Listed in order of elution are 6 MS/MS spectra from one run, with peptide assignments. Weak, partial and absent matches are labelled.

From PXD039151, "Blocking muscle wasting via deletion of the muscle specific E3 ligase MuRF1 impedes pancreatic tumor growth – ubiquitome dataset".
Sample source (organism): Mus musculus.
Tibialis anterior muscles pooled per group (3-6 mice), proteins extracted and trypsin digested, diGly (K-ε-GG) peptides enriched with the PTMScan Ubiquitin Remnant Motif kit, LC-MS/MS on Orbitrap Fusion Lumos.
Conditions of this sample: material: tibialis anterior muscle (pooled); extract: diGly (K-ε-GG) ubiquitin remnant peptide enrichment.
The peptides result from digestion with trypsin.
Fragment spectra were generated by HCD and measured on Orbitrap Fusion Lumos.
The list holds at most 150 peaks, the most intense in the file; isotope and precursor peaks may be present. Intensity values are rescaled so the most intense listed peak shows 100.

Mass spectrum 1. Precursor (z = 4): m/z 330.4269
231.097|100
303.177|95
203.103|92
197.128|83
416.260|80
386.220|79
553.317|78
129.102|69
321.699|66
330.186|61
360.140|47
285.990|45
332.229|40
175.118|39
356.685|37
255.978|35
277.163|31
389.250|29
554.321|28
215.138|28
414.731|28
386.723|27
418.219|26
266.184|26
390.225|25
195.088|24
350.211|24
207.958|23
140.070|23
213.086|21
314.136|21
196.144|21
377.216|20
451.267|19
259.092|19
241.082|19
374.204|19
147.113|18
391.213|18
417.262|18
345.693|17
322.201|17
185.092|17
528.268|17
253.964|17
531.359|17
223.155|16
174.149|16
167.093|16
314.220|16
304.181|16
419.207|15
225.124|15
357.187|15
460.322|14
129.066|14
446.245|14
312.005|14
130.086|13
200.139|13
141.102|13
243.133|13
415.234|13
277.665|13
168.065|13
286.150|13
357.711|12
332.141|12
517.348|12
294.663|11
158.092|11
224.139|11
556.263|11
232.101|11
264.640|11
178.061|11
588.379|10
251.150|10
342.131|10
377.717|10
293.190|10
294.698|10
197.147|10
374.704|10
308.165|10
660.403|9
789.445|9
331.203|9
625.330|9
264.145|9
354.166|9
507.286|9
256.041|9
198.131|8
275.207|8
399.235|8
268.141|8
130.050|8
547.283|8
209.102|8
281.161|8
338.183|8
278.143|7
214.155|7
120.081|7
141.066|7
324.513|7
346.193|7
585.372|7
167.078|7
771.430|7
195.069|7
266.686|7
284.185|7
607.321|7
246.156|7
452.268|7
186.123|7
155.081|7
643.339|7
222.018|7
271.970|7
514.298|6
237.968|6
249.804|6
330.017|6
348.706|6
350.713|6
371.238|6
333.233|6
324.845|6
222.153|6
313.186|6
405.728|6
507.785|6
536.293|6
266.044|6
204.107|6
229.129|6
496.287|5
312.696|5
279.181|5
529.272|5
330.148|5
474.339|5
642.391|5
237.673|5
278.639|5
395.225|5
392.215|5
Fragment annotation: 147.113 [y1 +K] | 389.250 [y2 +K(+114.04)] | 517.348 [y3 +K] | 588.379 [y4 +A] | 294.698 [y4²⁺] | 231.097 [b2 +TE] | 360.140 [b3 +E] | 129.102 [y1-H2O] | 130.086 [y1-NH3] | 371.238 [y2-H2O] | 350.211 [y5-H2O²⁺] | 414.731 [y6-H2O²⁺] | 536.293 [y8-NH3²⁺] | 213.086 [b2-H2O] | 342.131 [b3-H2O] | 203.103 [a2] | 332.141 [a3] | 204.107 [a2+i] | 232.101 [b2+i] | 350.713 [y5-H2O²⁺+i] | 415.234 [y6-H2O²⁺+i]
Proposed peptide: TEELEEAKK(+114.04)K 65%; else TEELEEAK(+114.04)KK 35%
Measured neutral mass: 1317.678 Da

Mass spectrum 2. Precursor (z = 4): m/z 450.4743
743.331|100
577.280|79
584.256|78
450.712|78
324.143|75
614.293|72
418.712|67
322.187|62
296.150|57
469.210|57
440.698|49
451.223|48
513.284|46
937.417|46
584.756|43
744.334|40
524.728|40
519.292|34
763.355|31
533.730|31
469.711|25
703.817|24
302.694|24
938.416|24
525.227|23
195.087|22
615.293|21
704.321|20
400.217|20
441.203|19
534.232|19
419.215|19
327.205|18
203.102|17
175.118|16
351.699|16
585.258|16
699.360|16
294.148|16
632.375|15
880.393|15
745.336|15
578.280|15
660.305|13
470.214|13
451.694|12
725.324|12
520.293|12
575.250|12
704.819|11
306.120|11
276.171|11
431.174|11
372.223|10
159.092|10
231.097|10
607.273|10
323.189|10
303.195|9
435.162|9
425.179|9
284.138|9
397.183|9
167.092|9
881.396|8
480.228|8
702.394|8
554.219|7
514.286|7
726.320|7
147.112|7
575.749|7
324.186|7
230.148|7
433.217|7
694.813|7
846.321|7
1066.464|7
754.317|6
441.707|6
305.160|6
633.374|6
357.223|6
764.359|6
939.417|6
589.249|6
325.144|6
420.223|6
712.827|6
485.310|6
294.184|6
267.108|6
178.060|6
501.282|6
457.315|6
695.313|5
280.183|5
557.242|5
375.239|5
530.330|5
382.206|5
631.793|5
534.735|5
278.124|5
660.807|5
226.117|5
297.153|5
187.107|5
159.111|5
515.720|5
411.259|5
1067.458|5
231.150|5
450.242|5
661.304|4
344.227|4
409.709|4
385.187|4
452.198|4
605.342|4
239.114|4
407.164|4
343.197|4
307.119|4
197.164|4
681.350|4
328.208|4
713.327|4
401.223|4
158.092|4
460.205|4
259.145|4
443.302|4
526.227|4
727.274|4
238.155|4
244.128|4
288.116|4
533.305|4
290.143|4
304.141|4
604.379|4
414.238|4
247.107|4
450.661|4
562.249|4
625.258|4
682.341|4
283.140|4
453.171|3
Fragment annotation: 175.118 [y1 +R] | 322.187 [y2 +F] | 226.117 [y3²⁺ +E] | 614.293 [y4 +Y] | 743.331 [y5 +E] | 880.393 [y6 +H] | 440.698 [y6²⁺] | 937.417 [y7 +G] | 469.210 [y7²⁺] | 1066.464 [y8 +E] | 533.730 [y8²⁺] | 584.256 [y9²⁺ +T] | 712.827 [y12²⁺ +SGL] | 276.171 [b2 +FK] | 375.239 [b3 +V] | 519.292 [b5 +SG] | 632.375 [b6 +L] | 158.092 [y1-NH3] | 305.160 [y2-NH3] | 433.217 [y3-H2O] | 725.324 [y5-H2O] | 460.205 [y7-H2O²⁺] | 524.728 [y8-H2O²⁺] | 575.250 [y9-H2O²⁺] | 631.793 [y10-H2O²⁺] | 660.305 [y11-H2O²⁺] | 703.817 [y12-H2O²⁺] | 259.145 [b2-NH3] | 357.223 [b3-H2O] | 501.282 [b5-H2O] | 604.379 [a6] | 159.111 [int. VS-CO] | 167.092 [int. GH-CO] | 187.107 [int. VS] | 195.087 [int. GH] | 203.102 [int. TE-CO] | 231.097 [int. TE] | 239.114 [int. HE-CO] | 244.128 [int. VSG] | 267.108 [int. HE] | 288.116 [int. TEG] | 372.223 [int. KVSG] | 425.179 [int. TEGH] | 453.171 [int. EGHE] | 323.189 [y2+i] | 441.203 [y6²⁺+i] | 441.707 [y6²⁺+2i] | 469.711 [y7²⁺+i] | 470.214 [y7²⁺+2i] | 520.293 [b5+i] | 525.227 [y8-H2O²⁺+i] | 534.232 [y8²⁺+i] | 534.735 [y8²⁺+2i] | 575.749 [y9-H2O²⁺+i] | 584.756 [y9²⁺+i] | 585.258 [y9²⁺+2i] | 615.293 [y4+i] | 633.374 [b6+i] | 660.807 [y11-H2O²⁺+i] | 661.304 [y11-H2O²⁺+2i] | 704.321 [y12-H2O²⁺+i] | 704.819 [y12-H2O²⁺+2i] | 713.327 [y12²⁺+i] | 744.334 [y5+i] | 745.336 [y5+2i] | 881.396 [y6+i] | 938.416 [y7+i] | 939.417 [y7+2i] | 1067.458 [y8+i]
Proposed peptide: FKVSGLTEGHEYEFR 99%
Calculated mass: 1797.8686 Da | Error: -0.3 ppm | Bond coverage: 12 of 14 | Source protein: Titin (Ttn, A2ASS6) | Measured neutral mass: 1797.868 Da | Order not shown by the fragments: F1-K2, S4-G5

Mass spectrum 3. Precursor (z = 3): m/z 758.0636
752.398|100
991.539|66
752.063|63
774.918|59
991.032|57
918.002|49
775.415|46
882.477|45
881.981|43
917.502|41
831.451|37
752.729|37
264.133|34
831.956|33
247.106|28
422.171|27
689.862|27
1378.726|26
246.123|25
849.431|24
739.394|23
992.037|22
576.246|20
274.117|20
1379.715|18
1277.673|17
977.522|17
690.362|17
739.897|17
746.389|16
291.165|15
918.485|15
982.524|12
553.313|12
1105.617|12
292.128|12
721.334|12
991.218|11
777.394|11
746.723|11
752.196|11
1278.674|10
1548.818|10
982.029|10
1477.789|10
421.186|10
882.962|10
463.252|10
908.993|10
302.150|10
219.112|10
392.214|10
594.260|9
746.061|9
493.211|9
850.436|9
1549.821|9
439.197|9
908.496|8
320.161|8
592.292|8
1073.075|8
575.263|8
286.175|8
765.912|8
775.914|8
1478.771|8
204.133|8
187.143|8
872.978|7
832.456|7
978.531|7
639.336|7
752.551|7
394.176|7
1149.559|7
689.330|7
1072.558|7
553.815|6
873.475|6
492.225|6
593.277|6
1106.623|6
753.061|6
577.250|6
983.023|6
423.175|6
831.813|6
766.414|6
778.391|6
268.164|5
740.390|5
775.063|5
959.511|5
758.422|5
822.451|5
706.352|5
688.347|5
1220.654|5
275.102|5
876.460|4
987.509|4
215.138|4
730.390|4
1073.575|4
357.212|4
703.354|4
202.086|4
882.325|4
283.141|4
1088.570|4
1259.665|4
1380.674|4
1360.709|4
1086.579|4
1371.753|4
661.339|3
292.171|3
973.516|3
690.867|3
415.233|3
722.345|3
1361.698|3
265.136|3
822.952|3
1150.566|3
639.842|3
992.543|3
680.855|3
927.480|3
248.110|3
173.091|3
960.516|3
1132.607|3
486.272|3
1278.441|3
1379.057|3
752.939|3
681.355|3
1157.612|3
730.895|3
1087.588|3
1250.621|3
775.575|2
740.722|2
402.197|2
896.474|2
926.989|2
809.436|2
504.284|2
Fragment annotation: 204.133 [y2 +GK] | 291.165 [y3 +S] | 392.214 [y4 +T] | 463.252 [y5 +A] | 215.138 [b2 +TI] | 1277.673 [b11] | 639.336 [b11²⁺] | 1477.789 [b13 +LS] | 739.394 [b13²⁺] | 1548.818 [b14 +A] | 774.918 [b14²⁺] | 706.352 [y7-H2O] | 777.394 [y8-H2O] | 1259.665 [b11-H2O] | 730.390 [b13-H2O²⁺] | 765.912 [b14-H2O²⁺] | 896.474 [b16-H2O²⁺] | 187.143 [a2] | 752.063 [prec-H2O³⁺] | 486.272 [int. IC(+57.02)LV] | 292.171 [y3+i] | 639.842 [b11²⁺+i] | 730.895 [b13-H2O²⁺+i] | 739.897 [b13²⁺+i] | 752.398 [prec-H2O³⁺+i] | 752.729 [prec-H2O³⁺+2i] | 753.061 [prec-H2O³⁺+3i] | 766.414 [b14-H2O²⁺+i] | 775.415 [b14²⁺+i] | 775.914 [b14²⁺+2i] | 778.391 [y8-H2O+i] | 1278.674 [b11+i] | 1549.821 [b14+i]
Proposed peptide: TIC(+57.02)LVTGTRKM(+15.99)LSAFNATSGK 90%
Calculated mass: 2271.1715 Da | Error: -1.1 ppm | Bond coverage: 8 of 20 | Source protein: Protein FAM234B (Fam234b, Q8BYI8) | Measured neutral mass: 2271.169 Da | Order not shown by the fragments: T1-I2, C3-M11, L12-S13, F15-N16, G20-K21

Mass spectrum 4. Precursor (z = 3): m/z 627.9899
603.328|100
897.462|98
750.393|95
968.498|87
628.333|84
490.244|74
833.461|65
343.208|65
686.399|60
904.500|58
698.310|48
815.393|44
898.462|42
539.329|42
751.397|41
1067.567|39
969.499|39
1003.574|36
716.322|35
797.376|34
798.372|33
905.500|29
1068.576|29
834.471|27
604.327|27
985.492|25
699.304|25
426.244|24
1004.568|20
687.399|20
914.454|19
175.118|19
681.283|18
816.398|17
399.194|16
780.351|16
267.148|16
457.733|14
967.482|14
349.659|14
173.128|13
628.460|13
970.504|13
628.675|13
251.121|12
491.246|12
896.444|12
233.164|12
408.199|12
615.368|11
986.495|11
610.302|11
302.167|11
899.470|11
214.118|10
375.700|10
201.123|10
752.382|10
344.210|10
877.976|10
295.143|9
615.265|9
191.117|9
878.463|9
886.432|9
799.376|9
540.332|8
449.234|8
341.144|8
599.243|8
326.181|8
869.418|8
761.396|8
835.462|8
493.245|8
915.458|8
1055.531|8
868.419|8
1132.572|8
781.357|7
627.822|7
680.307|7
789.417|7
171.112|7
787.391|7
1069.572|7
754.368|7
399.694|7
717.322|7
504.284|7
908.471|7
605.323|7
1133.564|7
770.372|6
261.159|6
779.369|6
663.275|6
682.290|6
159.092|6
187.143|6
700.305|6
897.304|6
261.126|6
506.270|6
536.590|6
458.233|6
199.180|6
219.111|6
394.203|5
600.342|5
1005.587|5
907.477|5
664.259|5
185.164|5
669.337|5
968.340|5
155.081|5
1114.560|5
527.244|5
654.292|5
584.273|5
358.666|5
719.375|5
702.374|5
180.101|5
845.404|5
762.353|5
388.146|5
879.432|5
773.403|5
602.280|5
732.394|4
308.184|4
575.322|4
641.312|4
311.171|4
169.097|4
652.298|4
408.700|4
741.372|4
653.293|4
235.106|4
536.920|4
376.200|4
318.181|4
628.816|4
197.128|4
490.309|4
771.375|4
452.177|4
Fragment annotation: 175.118 [y1 +R] | 343.208 [y3 +PA] | 490.244 [y4 +M(+15.99)] | 603.328 [y5 +I] | 302.167 [y5²⁺] | 750.393 [y6 +F] | 375.700 [y6²⁺] | 897.462 [y7 +F] | 449.234 [y7²⁺] | 968.498 [y8 +A] | 1067.567 [y9 +V] | 214.118 [b2 +VN] | 615.265 [b6] | 716.322 [b7 +T] | 815.393 [b8 +V] | 914.454 [b9 +V] | 985.492 [b10 +A] | 326.181 [y3-NH3] | 426.244 [y4-CH4SO] | 539.329 [y5-CH4SO] | 686.399 [y6-CH4SO] | 833.461 [y7-CH4SO] | 904.500 [y8-CH4SO] | 1003.574 [y9-CH4SO] | 341.144 [b4-NH3] | 698.310 [b7-H2O] | 797.376 [b8-H2O] | 896.444 [b9-H2O] | 967.482 [b10-H2O] | 787.391 [a8] | 169.097 [int. PA] | 171.112 [int. VA] | 173.128 [int. TV-CO] | 191.117 [int. AF-CO] | 201.123 [int. TV] | 219.111 [int. AF] | 233.164 [int. FI-CO] | 261.126 [int. IM(+15.99)] | 261.159 [int. FI] | 267.148 [int. FF-CO] | 295.143 [int. FF] | 318.181 [int. VAF] | 388.146 [int. NGSE] | 344.210 [y3+i] | 376.200 [y6²⁺+i] | 491.246 [y4+i] | 540.332 [y5-CH4SO+i] | 604.327 [y5+i] | 687.399 [y6-CH4SO+i] | 717.322 [b7+i] | 751.397 [y6+i] | 798.372 [b8-H2O+i] | 799.376 [b8-H2O+2i] | 816.398 [b8+i] | 834.471 [y7-CH4SO+i] | 898.462 [y7+i] | 899.470 [y7+2i] | 905.500 [y8-CH4SO+i] | 915.458 [b9+i] | 969.499 [y8+i] | 970.504 [y8+2i] | 986.495 [b10+i] | 1068.576 [y9+i] | 1069.572 [y9+2i]
Proposed peptide: VNGSEQTVVAFFIM(+15.99)PAR 99%
Calculated mass: 1880.9455 Da | Error: +1.3 ppm | Bond coverage: 11 of 16 | Source protein: Glycogen [starch] synthase, muscle (Gys1, Q9Z1E4) | Measured neutral mass: 1880.948 Da | Order not shown by the fragments: V1-N2, G3-Q6, P15-A16

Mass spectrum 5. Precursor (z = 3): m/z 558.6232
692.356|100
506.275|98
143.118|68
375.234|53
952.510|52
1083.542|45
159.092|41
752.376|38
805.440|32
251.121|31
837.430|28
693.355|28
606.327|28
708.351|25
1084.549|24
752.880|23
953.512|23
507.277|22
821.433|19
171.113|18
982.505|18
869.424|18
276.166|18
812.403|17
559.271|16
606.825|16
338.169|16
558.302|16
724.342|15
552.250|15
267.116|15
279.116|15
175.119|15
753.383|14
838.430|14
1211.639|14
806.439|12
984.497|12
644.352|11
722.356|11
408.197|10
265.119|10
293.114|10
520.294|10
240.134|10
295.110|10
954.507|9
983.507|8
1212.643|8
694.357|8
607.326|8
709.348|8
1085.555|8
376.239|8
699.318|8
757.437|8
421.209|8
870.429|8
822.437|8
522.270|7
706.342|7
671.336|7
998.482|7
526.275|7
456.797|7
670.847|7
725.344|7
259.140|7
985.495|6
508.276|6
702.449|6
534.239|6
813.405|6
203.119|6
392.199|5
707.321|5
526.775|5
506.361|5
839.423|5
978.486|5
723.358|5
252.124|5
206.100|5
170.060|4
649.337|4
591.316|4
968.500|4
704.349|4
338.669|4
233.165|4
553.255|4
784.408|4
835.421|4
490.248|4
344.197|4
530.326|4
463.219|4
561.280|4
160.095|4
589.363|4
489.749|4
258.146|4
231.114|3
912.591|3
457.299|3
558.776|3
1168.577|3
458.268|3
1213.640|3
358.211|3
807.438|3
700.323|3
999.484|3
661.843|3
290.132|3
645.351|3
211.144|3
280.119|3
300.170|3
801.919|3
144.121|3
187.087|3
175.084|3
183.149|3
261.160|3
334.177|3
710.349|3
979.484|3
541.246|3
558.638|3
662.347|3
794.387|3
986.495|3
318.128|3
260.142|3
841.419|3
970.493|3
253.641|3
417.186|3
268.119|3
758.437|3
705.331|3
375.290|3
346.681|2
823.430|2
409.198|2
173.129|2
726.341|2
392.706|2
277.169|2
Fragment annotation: 175.119 [y1 +R] | 276.166 [y2 +T] | 375.234 [y3 +V] | 506.275 [y4 +M] | 253.641 [y4²⁺] | 692.356 [y5 +W] | 346.681 [y5²⁺] | 805.440 [y6 +L] | 952.510 [y7 +F] | 1083.542 [y8 +M] | 1211.639 [y9 +K] | 606.327 [y9²⁺] | 670.847 [y10²⁺ +E] | 752.376 [y11²⁺ +Y] | 801.919 [y12²⁺ +V] | 171.113 [b2 +AV] | 334.177 [b3 +Y] | 463.219 [b4 +E] | 591.316 [b5 +K] | 722.356 [b6 +M] | 869.424 [b7 +F] | 982.505 [b8 +L] | 1168.577 [b9 +W] | 259.140 [y2-NH3] | 358.211 [y3-NH3] | 338.169 [y5-NH3²⁺] | 661.843 [y10-H2O²⁺] | 704.349 [b6-H2O] | 705.331 [b6-NH3] | 143.118 [a2] | 694.357 [a6] | 954.507 [a8] | 837.430 [prec²⁺] | 231.114 [int. MV] | 233.165 [int. FL-CO] | 240.134 [int. EK-H2O] | 251.121 [int. MF-CO] | 258.146 [int. EK] | 260.142 [int. KM] | 261.160 [int. FL] | 265.119 [int. YE-CO] | 279.116 [int. MF] | 290.132 [int. WM-CO] | 293.114 [int. YE] | 300.170 [int. LW] | 318.128 [int. WM] | 392.199 [int. MFL] | 421.209 [int. YEK] | 520.294 [int. KMFL] | 552.250 [int. YEKM] | 159.092 [Imm-W] | 144.121 [a2+i] | 160.095 [Imm-W+i] | 252.124 [int. MF-CO+i] | 277.169 [y2+i] | 280.119 [int. MF+i] | 338.669 [y5-NH3²⁺+i] | 376.239 [y3+i] | 507.277 [y4+i] | 508.276 [y4+2i] | 553.255 [int. YEKM+i] | 606.825 [y9²⁺+i] | 607.326 [y9²⁺+2i] | 662.347 [y10-H2O²⁺+i] | 693.355 [y5+i] | 723.358 [b6+i] | 752.880 [y11²⁺+i] | 753.383 [y11²⁺+2i] | 806.439 [y6+i] | 807.438 [y6+2i] | 870.429 [b7+i] | 953.512 [y7+i] | 983.507 [b8+i] | 1084.549 [y8+i] | 1085.555 [y8+2i] | 1212.643 [y9+i] | 1213.640 [y9+2i]
Proposed peptide: AVYEKMFLWMVTR 99%
Calculated mass: 1672.8469 Da | Error: +0.5 ppm | Bond coverage: 12 of 12 | Measured neutral mass: 1672.848 Da | Order not shown by the fragments: none

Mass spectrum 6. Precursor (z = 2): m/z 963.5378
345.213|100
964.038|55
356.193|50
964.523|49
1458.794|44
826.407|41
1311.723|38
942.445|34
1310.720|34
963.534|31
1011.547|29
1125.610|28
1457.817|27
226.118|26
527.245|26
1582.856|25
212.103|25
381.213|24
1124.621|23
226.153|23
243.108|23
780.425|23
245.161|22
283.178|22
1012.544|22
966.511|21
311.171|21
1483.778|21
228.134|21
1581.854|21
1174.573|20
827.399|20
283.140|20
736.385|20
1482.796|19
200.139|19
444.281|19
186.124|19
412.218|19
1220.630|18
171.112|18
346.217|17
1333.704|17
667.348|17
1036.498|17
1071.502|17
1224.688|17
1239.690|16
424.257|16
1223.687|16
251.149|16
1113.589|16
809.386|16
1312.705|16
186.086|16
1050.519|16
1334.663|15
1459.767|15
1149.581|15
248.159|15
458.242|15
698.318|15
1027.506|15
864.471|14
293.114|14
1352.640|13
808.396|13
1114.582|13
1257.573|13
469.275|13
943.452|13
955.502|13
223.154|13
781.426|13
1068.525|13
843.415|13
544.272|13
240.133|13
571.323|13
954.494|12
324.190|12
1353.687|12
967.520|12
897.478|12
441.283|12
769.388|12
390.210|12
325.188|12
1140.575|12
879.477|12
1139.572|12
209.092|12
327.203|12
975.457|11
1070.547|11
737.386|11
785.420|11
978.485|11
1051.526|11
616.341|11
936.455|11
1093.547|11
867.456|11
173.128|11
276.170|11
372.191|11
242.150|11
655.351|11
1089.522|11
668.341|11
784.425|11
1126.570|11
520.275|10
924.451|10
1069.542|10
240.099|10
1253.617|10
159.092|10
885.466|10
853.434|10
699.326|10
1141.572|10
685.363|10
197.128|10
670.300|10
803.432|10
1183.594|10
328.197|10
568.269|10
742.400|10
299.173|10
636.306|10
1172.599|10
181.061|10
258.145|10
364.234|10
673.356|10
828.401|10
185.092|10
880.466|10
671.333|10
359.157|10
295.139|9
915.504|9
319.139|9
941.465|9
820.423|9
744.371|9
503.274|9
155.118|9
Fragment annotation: 248.159 [y2 +TK] | 345.213 [y3 +P] | 444.281 [y4 +V] | 736.385 [y6 +YE] | 864.471 [y7 +K] | 1011.547 [y8 +F] | 1124.621 [y9 +I] | 1223.687 [y10 +V] | 1310.720 [y11 +S] | 1457.817 [y12 +F] | 171.112 [b2 +LG] | 228.134 [b3 +G] | 356.193 [b4 +Q] | 469.275 [b5 +L] | 616.341 [b6 +F] | 1482.796 [b13] | 1581.854 [b14 +V] | 327.203 [y3-H2O] | 685.363 [b7-H2O] | 784.425 [b8-H2O] | 785.420 [b8-NH3] | 200.139 [a3] | 328.197 [a4] | 441.283 [a5] | 963.534 [prec²⁺] | 243.108 [int. GGQ] | 520.275 [int. KYEV] | 346.217 [y3+i] | 737.386 [y6+i] | 964.038 [prec²⁺+i] | 1012.544 [y8+i] | 1224.688 [y10+i] | 1311.723 [y11+i] | 1582.856 [b14+i]
Proposed peptide: LGGQLFSVIFKYEVPTK 99%
Calculated mass: 1925.0662 Da | Error: -2.7 ppm | Bond coverage: 13 of 16 | Source protein: 4'-phosphopantetheine phosphatase (Pank4, Q80YV4) | Measured neutral mass: 1925.061 Da | Order not shown by the fragments: L1-G2, Y12-E13, T16-K17